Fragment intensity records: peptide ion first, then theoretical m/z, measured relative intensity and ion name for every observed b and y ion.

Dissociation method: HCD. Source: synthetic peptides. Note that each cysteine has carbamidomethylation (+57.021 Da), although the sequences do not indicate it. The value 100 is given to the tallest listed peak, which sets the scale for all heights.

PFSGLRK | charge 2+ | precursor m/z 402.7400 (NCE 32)
x: 147.113, height: 14, ann: y(1)+
x: 245.128, height: 10, ann: b(2)+
x: 473.319, height: 12, ann: y(4)+
x: 560.352, height: 100, ann: y(5)+
x: 707.420, height: 76, ann: y(6)+

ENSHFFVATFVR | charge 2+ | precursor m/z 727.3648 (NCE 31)
x: 175.119, height: 26, ann: y(1)+
x: 244.093, height: 5, ann: b(2)+
x: 274.187, height: 3, ann: y(2)+
x: 331.125, height: 2, ann: b(3)+
x: 421.256, height: 6, ann: y(3)+
x: 468.184, height: 18, ann: b(4)+
x: 522.303, height: 12, ann: y(4)+
x: 562.306, height: 22, ann: y(9)++
x: 593.341, height: 36, ann: y(5)+
x: 605.822, height: 7, ann: y(10)++
x: 615.252, height: 14, ann: b(5)+
x: 662.844, height: 5, ann: y(11)++
x: 692.409, height: 37, ann: y(6)+
x: 762.321, height: 8, ann: b(6)+
x: 839.477, height: 98, ann: y(7)+
x: 861.389, height: 4, ann: b(7)+
x: 932.426, height: 3, ann: b(8)+
x: 986.546, height: 100, ann: y(8)+
x: 1033.474, height: 2, ann: b(9)+
x: 1123.605, height: 11, ann: y(9)+
x: 1210.637, height: 6, ann: y(10)+

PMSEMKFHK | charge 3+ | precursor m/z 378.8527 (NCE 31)
x: 147.113, height: 61, ann: y(1)+
x: 216.124, height: 4, ann: y(3)++
x: 229.101, height: 66, ann: b(2)+
x: 280.171, height: 3, ann: y(4)++
x: 284.172, height: 97, ann: y(2)+
x: 316.133, height: 57, ann: b(3)+
x: 345.691, height: 19, ann: y(5)++
x: 431.240, height: 100, ann: y(3)+
x: 445.175, height: 46, ann: b(4)+
x: 453.729, height: 40, ann: y(7)++
x: 519.249, height: 22, ann: y(8)++
x: 559.335, height: 59, ann: y(4)+
x: 690.376, height: 52, ann: y(5)+
x: 819.418, height: 25, ann: y(6)+
x: 906.450, height: 54, ann: y(7)+

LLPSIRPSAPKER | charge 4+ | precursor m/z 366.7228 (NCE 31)
x: 175.119, height: 15, ann: y(1)+
x: 227.175, height: 4, ann: b(2)+
x: 265.158, height: 9, ann: y(4)++
x: 304.162, height: 4, ann: y(2)+
x: 380.888, height: 2, ann: y(10)+++
x: 392.719, height: 3, ann: y(7)++
x: 413.239, height: 22, ann: y(11)+++
x: 432.257, height: 5, ann: y(3)+
x: 470.770, height: 2, ann: y(8)++
x: 527.312, height: 17, ann: y(9)++
x: 529.309, height: 11, ann: y(4)+
x: 570.828, height: 100, ann: y(10)++
x: 600.346, height: 1, ann: y(5)+
x: 619.354, height: 9, ann: y(11)++
x: 687.378, height: 2, ann: y(6)+
x: 784.431, height: 14, ann: y(7)+

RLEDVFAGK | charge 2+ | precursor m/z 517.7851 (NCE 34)
x: 147.113, height: 69, ann: y(1)+
x: 204.134, height: 100, ann: y(2)+
x: 270.192, height: 3, ann: b(2)+
x: 275.171, height: 58, ann: y(3)+
x: 380.703, height: 3, ann: b(6)++
x: 399.235, height: 9, ann: b(3)+
x: 422.240, height: 14, ann: y(4)+
x: 514.262, height: 100, ann: b(4)+
x: 521.308, height: 19, ann: y(5)+
x: 613.330, height: 92, ann: b(5)+
x: 636.335, height: 2, ann: y(6)+
x: 760.399, height: 93, ann: b(6)+
x: 765.378, height: 3, ann: y(7)+
x: 831.436, height: 60, ann: b(7)+
x: 878.462, height: 3, ann: y(8)+
x: 888.457, height: 41, ann: b(8)+

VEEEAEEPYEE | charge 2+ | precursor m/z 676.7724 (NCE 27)
x: 148.060, height: 66, ann: y(1)+
x: 229.118, height: 21, ann: b(2)+
x: 277.103, height: 28, ann: y(2)+
x: 358.161, height: 20, ann: b(3)+
x: 440.166, height: 16, ann: y(3)+
x: 487.203, height: 16, ann: b(4)+
x: 537.219, height: 100, ann: y(4)+
x: 558.241, height: 26, ann: b(5)+
x: 666.262, height: 23, ann: y(5)+
x: 687.283, height: 48, ann: b(6)+
x: 816.326, height: 73, ann: b(7)+
x: 913.379, height: 16, ann: b(8)+
x: 1076.442, height: 26, ann: b(9)+
x: 1205.484, height: 10, ann: b(10)+

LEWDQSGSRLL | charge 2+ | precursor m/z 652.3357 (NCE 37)
x: 132.102, height: 3, ann: y(1)+
x: 243.134, height: 41, ann: b(2)+
x: 245.186, height: 4, ann: y(2)+
x: 401.287, height: 7, ann: y(3)+
x: 429.213, height: 3, ann: b(3)+
x: 488.319, height: 10, ann: y(4)+
x: 544.240, height: 4, ann: b(4)+
x: 545.341, height: 49, ann: y(5)+
x: 586.788, height: 1, ann: b(10)++
x: 632.373, height: 94, ann: y(6)+
x: 760.431, height: 100, ann: y(7)+
x: 875.458, height: 97, ann: y(8)+
x: 1059.485, height: 3, ann: b(9)+
x: 1061.537, height: 73, ann: y(9)+
x: 1172.569, height: 6, ann: b(10)+
x: 1190.580, height: 15, ann: y(10)+

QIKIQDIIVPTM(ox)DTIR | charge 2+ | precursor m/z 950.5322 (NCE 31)
x: 175.119, height: 9, ann: y(1)+
x: 242.150, height: 7, ann: b(2)+
x: 370.245, height: 8, ann: b(3)+
x: 389.251, height: 9, ann: y(3)+
x: 483.329, height: 26, ann: b(4)+
x: 611.388, height: 6, ann: b(5)+
x: 829.961, height: 24, ann: y(14)++
x: 849.413, height: 100, ann: y(7)+
x: 886.503, height: 12, ann: y(15)++
x: 948.482, height: 63, ann: y(8)+
x: 1051.651, height: 8, ann: b(9)+
x: 1061.566, height: 54, ann: y(9)+
x: 1174.650, height: 24, ann: y(10)+
x: 1289.677, height: 28, ann: y(11)+
x: 1417.736, height: 27, ann: y(12)+

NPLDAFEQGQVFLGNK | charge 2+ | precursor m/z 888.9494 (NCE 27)
x: 147.113, height: 11, ann: y(1)+
x: 212.103, height: 42, ann: b(2)+
x: 261.156, height: 21, ann: y(2)+
x: 318.177, height: 94, ann: y(3)+
x: 325.187, height: 73, ann: b(3)+
x: 431.261, height: 61, ann: y(4)+
x: 440.214, height: 74, ann: b(4)+
x: 511.251, height: 67, ann: b(5)+
x: 578.330, height: 94, ann: y(5)+
x: 633.828, height: 2, ann: y(11)++
x: 658.320, height: 33, ann: b(6)+
x: 677.398, height: 38, ann: y(6)+
x: 783.402, height: 4, ann: y(14)++
x: 787.362, height: 27, ann: b(7)+
x: 805.457, height: 13, ann: y(7)+
x: 831.928, height: 65, ann: y(15)++
x: 862.478, height: 87, ann: y(8)+
x: 915.421, height: 19, ann: b(8)+
x: 972.442, height: 7, ann: b(9)+
x: 990.537, height: 63, ann: y(9)+
x: 1100.501, height: 15, ann: b(10)+
x: 1119.579, height: 93, ann: y(10)+
x: 1199.569, height: 22, ann: b(11)+
x: 1266.648, height: 95, ann: y(11)+
x: 1337.685, height: 68, ann: y(12)+
x: 1346.638, height: 11, ann: b(12)+
x: 1452.712, height: 100, ann: y(13)+
x: 1459.722, height: 9, ann: b(13)+
x: 1565.796, height: 22, ann: y(14)+

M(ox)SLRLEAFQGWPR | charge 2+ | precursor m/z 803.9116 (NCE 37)
x: 175.119, height: 51, ann: y(1)+
x: 235.075, height: 16, ann: b(2)+
x: 272.172, height: 57, ann: y(2)+
x: 458.251, height: 19, ann: y(3)+
x: 515.273, height: 26, ann: y(4)+
x: 630.336, height: 12, ann: y(10)++
x: 643.331, height: 22, ann: y(5)+
x: 686.878, height: 35, ann: y(11)++
x: 730.394, height: 84, ann: y(12)++
x: 790.399, height: 22, ann: y(6)+
x: 817.424, height: 13, ann: b(7)+
x: 861.437, height: 92, ann: y(7)+
x: 990.479, height: 70, ann: y(8)+
x: 1103.563, height: 100, ann: y(9)+
x: 1149.572, height: 20, ann: b(10)+

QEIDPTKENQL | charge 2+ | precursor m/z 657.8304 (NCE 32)
x: 132.102, height: 6, ann: y(1)+
x: 258.108, height: 44, ann: b(2)+
x: 371.193, height: 15, ann: b(3)+
x: 406.711, height: 13, ann: b(7)++
x: 415.224, height: 17, ann: y(7)++
x: 486.219, height: 7, ann: b(4)+
x: 631.341, height: 12, ann: y(5)+
x: 812.415, height: 39, ann: b(7)+
x: 829.441, height: 100, ann: y(7)+
x: 944.468, height: 33, ann: y(8)+
x: 1057.552, height: 27, ann: y(9)+

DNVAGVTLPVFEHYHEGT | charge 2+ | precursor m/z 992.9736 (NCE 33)
x: 230.077, height: 100, ann: b(2)+
x: 329.146, height: 57, ann: b(3)+
x: 400.183, height: 14, ann: b(4)+
x: 443.188, height: 17, ann: y(4)+
x: 457.204, height: 21, ann: b(5)+
x: 556.273, height: 10, ann: b(6)+
x: 606.252, height: 12, ann: y(5)+
x: 608.275, height: 8, ann: y(10)++
x: 657.320, height: 10, ann: b(7)+
x: 743.311, height: 20, ann: y(6)+
x: 872.353, height: 6, ann: y(7)+
x: 1019.422, height: 15, ann: y(8)+
x: 1215.543, height: 59, ann: y(10)+
x: 1328.627, height: 8, ann: y(11)+
x: 1429.675, height: 14, ann: y(12)+